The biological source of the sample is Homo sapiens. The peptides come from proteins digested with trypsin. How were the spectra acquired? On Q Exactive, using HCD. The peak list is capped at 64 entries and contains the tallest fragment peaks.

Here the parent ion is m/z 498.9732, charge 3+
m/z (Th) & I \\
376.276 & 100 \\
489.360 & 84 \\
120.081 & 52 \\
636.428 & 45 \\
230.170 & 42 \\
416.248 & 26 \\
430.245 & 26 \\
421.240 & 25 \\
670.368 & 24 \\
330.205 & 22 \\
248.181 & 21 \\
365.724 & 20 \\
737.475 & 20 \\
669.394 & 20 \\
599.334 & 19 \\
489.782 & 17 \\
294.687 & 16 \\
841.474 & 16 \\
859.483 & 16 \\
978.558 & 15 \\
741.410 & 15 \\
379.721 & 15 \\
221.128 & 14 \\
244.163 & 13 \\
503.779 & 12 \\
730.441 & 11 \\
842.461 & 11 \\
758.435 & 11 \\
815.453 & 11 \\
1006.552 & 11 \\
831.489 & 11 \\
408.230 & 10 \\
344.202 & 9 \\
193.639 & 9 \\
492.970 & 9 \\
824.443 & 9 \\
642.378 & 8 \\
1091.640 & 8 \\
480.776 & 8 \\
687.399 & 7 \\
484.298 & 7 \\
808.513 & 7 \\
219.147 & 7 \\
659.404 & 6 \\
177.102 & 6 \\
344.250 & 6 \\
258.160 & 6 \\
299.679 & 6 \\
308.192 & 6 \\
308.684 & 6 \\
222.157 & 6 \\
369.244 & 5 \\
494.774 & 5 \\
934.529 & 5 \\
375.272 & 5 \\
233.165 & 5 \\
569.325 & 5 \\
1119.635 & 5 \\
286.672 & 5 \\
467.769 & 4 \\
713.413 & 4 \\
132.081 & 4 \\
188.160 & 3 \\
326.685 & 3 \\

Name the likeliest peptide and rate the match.
(tmt)-RETAATFLK(tmt) (prob. 99%)

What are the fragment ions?
- 120.08: Imm-F
- 193.64: b1++
- 230.17: whole tag
- 258.16: b2++
- 299.68: b3-H2O++
- 308.68: b3++
- 344.20: b4++
- 369.24: y4++
- 376.28: y1
- 379.72: b5++
- 421.24: b6-H2O++
- 430.25: b6++
- 489.36: y2
- 492.97: prec-H2O+++
- 494.77: b7-H2O++
- 503.78: b7++
- 599.33: b3-NH3
- 636.43: y3
- 659.40: a4
- 669.39: b4-H2O
- 670.37: b4-NH3
- 687.40: b4
- 730.44: a5
- 737.48: y4
- 741.41: b5-NH3
- 758.44: b5
- 808.51: y5
- 831.49: a6
- 841.47: b6-H2O
- 842.46: b6-NH3
- 859.48: b6
- 978.56: a7
- 1006.55: b7
- 1091.64: a8
- 1119.64: b8

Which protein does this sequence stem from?
Nuclear protein localization protein 4 homolog (NPLOC4, Q8TAT6), residues 23 to 31.

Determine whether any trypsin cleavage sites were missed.
The chain stayed uncut after R1, which makes 1.

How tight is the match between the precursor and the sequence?
+0.4 ppm, based on a calculated m/z of 498.9730.

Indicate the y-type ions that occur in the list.
y1, y2, y3, y4 and y5.